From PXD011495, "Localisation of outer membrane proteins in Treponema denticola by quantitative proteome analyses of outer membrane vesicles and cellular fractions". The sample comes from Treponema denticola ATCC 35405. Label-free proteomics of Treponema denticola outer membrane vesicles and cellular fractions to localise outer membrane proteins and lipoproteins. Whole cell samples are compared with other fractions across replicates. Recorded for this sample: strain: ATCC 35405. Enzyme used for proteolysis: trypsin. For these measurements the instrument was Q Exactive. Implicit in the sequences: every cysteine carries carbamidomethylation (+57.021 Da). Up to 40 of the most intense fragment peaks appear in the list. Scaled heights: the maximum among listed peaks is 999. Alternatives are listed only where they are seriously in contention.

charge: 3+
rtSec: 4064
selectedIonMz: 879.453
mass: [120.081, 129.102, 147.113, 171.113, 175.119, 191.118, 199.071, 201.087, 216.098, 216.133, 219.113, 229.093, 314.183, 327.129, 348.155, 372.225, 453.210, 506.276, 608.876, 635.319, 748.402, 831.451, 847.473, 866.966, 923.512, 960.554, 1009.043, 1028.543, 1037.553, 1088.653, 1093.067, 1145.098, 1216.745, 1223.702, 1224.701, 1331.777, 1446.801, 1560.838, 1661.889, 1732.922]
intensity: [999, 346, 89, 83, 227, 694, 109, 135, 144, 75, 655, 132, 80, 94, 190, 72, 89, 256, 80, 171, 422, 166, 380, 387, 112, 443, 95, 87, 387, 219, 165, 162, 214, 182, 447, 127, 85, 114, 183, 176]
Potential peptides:
1) FAESQGGNIATNDDKKLVLESLMR (prob. 99%)
Elemental formula: C112H186N32O39S | Calculated mass: 2635.3276 Da | Bonds covered: 18 of 23 | Protein: peptidylprolyl isomerase (TDE_1658, Q73M52) | Location: 49-72 | Species: Treponema denticola | Measured neutral mass: 2635.337 Da
What each peak is: {"imm. F": 120.081, "y1+": 175.119, "a2+": 191.118, "int. AE": 201.087, "int. SQ": 216.098, "b2+": 219.113, "int. GGN": 229.093, "b3+": 348.155, "int. DKK": 372.225, "y4+": 506.276, "y10++": 608.876, "y5+": 635.319, "y6+": 748.402, "y14++": 831.451, "y7+": 847.473, "y15++": 866.966, "y16++": 923.512, "y8+": 960.554, "y18++": 1009.043, "y19-H2O++": 1028.543, "y19++": 1037.553, "y9+": 1088.653, "y20-NH3++": 1093.067, "y21++": 1145.098, "y10+": 1216.745, "y11+": 1331.777, "y12+": 1446.801, "y13+": 1560.838, "y14+": 1661.889, "y15+": 1732.922}